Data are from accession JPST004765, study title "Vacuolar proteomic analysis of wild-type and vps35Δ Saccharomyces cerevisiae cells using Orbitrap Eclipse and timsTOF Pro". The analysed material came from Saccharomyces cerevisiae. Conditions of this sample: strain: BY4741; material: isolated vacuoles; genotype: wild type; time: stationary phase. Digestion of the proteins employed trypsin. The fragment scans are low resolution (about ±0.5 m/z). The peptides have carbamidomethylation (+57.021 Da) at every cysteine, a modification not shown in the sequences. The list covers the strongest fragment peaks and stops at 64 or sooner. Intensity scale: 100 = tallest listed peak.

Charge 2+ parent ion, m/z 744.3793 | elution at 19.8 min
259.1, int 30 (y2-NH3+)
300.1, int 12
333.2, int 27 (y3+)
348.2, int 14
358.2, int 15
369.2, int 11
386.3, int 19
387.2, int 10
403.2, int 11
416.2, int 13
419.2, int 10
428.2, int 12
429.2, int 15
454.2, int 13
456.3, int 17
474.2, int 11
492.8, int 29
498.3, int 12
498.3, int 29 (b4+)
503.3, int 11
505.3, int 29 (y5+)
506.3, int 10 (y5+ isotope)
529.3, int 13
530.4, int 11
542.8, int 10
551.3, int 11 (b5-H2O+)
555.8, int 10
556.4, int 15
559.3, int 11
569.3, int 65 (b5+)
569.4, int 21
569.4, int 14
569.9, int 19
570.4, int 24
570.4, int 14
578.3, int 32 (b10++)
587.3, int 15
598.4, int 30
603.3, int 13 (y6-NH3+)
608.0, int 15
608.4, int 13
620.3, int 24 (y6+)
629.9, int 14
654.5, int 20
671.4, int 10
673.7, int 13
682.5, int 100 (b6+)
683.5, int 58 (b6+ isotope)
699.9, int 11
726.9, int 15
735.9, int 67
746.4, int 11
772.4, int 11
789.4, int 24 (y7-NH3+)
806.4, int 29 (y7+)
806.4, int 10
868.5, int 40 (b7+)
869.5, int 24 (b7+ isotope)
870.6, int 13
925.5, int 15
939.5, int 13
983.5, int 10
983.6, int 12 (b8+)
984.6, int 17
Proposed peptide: RVELALWDTAGQE
How sure: very strong
Mods: none | Calculated mass: 1486.7416 Da | Precursor mass error: +1.6 ppm | Bonds covered: 6 of 12 | Protein match: GTP-binding protein RHO1 (RHO1, P06780) | Measured neutral mass: 1486.744 Da | Peptide ends: one end was not made by the enzyme | Order taken from the database: R1-L4, T9-A10, G11-E13